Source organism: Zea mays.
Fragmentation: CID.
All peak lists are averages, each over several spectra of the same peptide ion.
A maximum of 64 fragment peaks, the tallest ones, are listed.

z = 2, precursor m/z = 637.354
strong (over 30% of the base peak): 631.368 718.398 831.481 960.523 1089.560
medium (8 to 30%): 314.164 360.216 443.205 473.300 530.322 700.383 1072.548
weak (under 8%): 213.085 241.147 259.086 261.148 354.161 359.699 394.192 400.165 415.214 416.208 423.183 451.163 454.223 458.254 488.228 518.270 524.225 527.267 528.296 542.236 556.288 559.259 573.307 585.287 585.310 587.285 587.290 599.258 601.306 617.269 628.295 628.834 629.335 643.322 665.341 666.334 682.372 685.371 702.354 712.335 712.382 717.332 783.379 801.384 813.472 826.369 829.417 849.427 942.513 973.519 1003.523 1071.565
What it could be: {"AIEELSTGIVNK": 0.99}
Mods: none
Theoretical neutral mass: 1272.6925 Da
Intensity explained: 77%
Annotated peaks: 259.09 -> internal-EE | 261.15 -> y2+ | 314.16 -> b3+ | 359.70 -> y7++ | 360.22 -> y3+ | 415.21 -> a4+ | 443.21 -> b4+ | 473.30 -> y4+ | 528.30 -> a5+ | 530.32 -> y5+ | 556.29 -> b5+ | 628.83 -> precursor-NH3++ | 629.34 -> precursor-NH3++ isotope | 631.37 -> y6+ | 643.32 -> b6+ | 700.38 -> y7-H2O+ | 718.40 -> y7+ | 783.38 -> b8-H2O+ | 801.38 -> b8+ | 813.47 -> y8-H2O+ | 831.48 -> y8+ | 942.51 -> y9-H2O+ | 960.52 -> y9+ | 1071.57 -> y10-H2O+ | 1072.55 -> y10-NH3+ | 1089.56 -> y10+